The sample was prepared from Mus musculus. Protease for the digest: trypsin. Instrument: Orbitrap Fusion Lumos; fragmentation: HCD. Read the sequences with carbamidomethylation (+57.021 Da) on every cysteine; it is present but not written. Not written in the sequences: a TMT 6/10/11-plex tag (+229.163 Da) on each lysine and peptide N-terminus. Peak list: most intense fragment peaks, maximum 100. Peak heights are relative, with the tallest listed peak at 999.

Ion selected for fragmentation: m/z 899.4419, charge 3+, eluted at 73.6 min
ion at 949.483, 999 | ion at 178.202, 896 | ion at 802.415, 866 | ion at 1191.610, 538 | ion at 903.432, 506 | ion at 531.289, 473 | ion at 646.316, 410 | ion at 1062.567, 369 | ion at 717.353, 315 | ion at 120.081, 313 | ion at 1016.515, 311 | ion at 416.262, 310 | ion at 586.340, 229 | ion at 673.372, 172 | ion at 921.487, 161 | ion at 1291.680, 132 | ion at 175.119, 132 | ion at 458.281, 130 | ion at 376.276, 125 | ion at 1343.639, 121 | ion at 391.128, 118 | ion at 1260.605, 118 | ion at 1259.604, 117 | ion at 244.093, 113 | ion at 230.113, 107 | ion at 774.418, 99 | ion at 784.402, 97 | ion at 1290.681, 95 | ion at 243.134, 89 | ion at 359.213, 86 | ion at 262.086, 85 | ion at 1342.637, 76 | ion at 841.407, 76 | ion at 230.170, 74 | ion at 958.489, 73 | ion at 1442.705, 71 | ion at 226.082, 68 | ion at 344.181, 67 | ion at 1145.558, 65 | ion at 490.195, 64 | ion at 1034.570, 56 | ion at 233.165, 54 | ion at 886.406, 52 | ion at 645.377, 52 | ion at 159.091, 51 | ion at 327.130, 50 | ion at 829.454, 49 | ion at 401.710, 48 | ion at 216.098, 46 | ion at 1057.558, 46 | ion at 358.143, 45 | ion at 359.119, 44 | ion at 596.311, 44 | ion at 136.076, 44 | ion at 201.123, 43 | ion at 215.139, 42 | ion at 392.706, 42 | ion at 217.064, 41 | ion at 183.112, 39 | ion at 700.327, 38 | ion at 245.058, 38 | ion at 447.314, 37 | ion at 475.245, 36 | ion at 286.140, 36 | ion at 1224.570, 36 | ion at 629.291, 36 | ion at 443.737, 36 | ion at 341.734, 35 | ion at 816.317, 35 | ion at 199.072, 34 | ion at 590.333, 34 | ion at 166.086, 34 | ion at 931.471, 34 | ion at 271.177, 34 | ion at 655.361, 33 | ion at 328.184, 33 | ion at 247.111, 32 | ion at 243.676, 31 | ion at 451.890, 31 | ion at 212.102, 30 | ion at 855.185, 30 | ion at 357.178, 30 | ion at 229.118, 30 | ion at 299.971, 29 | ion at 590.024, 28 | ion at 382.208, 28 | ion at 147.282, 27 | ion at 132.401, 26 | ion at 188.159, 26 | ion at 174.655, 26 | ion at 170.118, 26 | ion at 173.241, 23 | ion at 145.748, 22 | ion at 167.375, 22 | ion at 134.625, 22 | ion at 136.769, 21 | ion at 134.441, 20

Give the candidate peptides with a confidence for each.
EVQSEFIEVM[Oxidation]NEIWAN[Deamidated]DQIR
Match confidence: firm, 99%

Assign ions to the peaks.
175.119 = y1 | 416.262 = y3 | 531.289 = y4 | 646.316 = y5 | 717.353 = y6 | 903.432 = y7 | 1016.515 = y8 | 1145.558 = y9 | 1259.604 = y10 | 359.213 = b1 | 458.281 = b2 | 586.340 = b3 | 673.372 = b4 | 802.415 = b5 | 949.483 = b6 | 1062.567 = b7 | 1191.610 = b8 | 1290.681 = b9 | 271.177 = y2-17 | 629.291 = y5-17 | 700.327 = y6-17 | 886.406 = y7-17 | 1342.637 = y11-64 | 655.361 = b4-18 | 784.402 = b5-18 | 931.471 = b6-18 | 645.377 = a4 | 774.418 = a5 | 921.487 = a6 | 1034.570 = a7 | 201.123 = int(EV-28) | 215.139 = int(IE-28) | 216.098 = int(QS) | 226.082 = int(NE-18) | 229.118 = int(EV) | 243.134 = int(IE) | 244.093 = int(NE) | 247.111 = int(VM[Oxidation]) | 262.086 = int(M[Oxidation]N) | 357.178 = int(NEI) | 359.119 = int(N[Deamidated]DQ) | 391.128 = int(M[Oxidation]NE) | 490.195 = int(EVM[Oxidation]N) | 120.081 = Imm-F | 159.091 = Imm-W | 230.170 = cleaved tag | 1260.605 = y10 13C | 1291.680 = b9 13C | 1343.639 = y11-64 13C